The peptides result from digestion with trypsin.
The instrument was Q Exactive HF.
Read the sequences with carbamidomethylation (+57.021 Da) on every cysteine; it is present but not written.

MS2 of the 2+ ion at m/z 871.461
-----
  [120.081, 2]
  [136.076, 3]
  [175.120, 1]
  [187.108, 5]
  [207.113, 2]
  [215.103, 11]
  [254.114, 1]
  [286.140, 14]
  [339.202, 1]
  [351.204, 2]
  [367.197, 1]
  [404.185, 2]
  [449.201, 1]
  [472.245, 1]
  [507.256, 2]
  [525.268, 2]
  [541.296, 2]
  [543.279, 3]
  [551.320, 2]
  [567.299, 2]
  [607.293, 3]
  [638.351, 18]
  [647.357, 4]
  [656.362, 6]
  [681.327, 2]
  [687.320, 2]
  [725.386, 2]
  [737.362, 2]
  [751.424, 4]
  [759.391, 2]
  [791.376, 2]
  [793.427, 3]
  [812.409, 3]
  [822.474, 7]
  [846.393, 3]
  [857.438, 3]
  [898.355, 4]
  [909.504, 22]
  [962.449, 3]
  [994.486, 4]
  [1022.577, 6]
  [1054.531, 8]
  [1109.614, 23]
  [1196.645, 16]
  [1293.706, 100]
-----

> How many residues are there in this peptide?
17 residues in total.

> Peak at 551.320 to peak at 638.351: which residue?
The match is serine (S): gap 87.031, residue mass 87.032.

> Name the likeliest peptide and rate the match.
DVAYPSSLSAISSLFGK
Reliability: 0.99

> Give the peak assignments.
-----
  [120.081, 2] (imm(F))
  [136.076, 3] (imm(Y))
  [175.120, 1] (unknown)
  [187.108, 5] (a2)
  [207.113, 2] (unknown)
  [215.103, 11] (b2)
  [254.114, 1] (unknown)
  [286.140, 14] (b3)
  [339.202, 1] (unknown)
  [351.204, 2] (y3)
  [367.197, 1] (unknown)
  [404.185, 2] (unknown)
  [449.201, 1] (b4)
  [472.245, 1] (unknown)
  [507.256, 2] (unknown)
  [525.268, 2] (unknown)
  [541.296, 2] (unknown)
  [543.279, 3] (int PSSLSA)
  [551.320, 2] (y5)
  [567.299, 2] (unknown)
  [607.293, 3] (unknown)
  [638.351, 18] (y6)
  [647.357, 4] (y13++)
  [656.362, 6] (unknown)
  [681.327, 2] (unknown)
  [687.320, 2] (unknown)
  [725.386, 2] (unknown)
  [737.362, 2] (unknown)
  [751.424, 4] (unknown)
  [759.391, 2] (unknown)
  [791.376, 2] (unknown)
  [793.427, 3] (unknown)
  [812.409, 3] (unknown)
  [822.474, 7] (y8)
  [846.393, 3] (unknown)
  [857.438, 3] (unknown)
  [898.355, 4] (unknown)
  [909.504, 22] (y9)
  [962.449, 3] (unknown)
  [994.486, 4] (unknown)
  [1022.577, 6] (unknown)
  [1054.531, 8] (unknown)
  [1109.614, 23] (y11)
  [1196.645, 16] (y12)
  [1293.706, 100] (y13)
-----

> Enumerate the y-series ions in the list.
y3, y5, y6, y8, y9, y11, y12 and y13.

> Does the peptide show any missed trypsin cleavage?
No, none.

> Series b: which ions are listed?
b2, b3 and b4.

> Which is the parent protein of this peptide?
HECT-type E3 ubiquitin transferase (BN1205_050260, A0A0F7UT05, Toxoplasma gondii), residues 6698 to 6714; number of other genes with the same peptide: 1.